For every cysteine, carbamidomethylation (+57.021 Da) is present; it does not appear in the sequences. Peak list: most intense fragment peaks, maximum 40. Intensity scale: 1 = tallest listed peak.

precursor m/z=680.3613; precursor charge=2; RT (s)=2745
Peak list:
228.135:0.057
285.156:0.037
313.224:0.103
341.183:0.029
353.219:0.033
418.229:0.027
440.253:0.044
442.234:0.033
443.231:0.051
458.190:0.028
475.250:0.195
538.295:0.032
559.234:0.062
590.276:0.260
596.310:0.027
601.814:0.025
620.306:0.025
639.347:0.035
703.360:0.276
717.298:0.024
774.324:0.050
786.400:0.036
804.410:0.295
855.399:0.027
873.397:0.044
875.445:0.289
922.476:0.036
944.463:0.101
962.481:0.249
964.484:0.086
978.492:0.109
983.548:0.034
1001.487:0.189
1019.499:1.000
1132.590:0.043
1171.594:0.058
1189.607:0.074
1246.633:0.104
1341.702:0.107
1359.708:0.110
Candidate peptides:
- LGGIGSATLDGGDVK (confidence 99%)
Modified residues: none | Elemental formula: C57H98N16O22 | Calculated mass: 1358.7042 Da | Mass error: +2.9 ppm | Intensity explained: 78% | Bond coverage: 11 of 14 | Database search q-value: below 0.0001 | Source protein: Low-density lipoprotein receptor-related protein 2-like (LOC115199868, A0A673X529) | Residues: 871-885 | Precursor neutral mass: 1358.708 Da
Matched peaks:
* 228.135 = b3
* 285.156 = int GGIG
* 418.229 = y4
* 475.250 = y5
* 538.295 = b7-H2O
* 590.276 = y6
* 639.347 = b8-H2O
* 703.360 = y7
* 786.400 = y8-H2O
* 804.410 = y8
* 875.445 = y9
* 944.463 = y10-H2O
* 962.481 = y10
* 1001.487 = y11-H2O
* 1019.499 = y11
* 1132.590 = y12
* 1171.594 = y13-H2O
* 1189.607 = y13
* 1246.633 = y14
* 1359.708 = p

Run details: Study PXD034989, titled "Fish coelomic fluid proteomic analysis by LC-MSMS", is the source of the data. Protease for the digest: trypsin. The mass spectrometer was timsTOF Pro.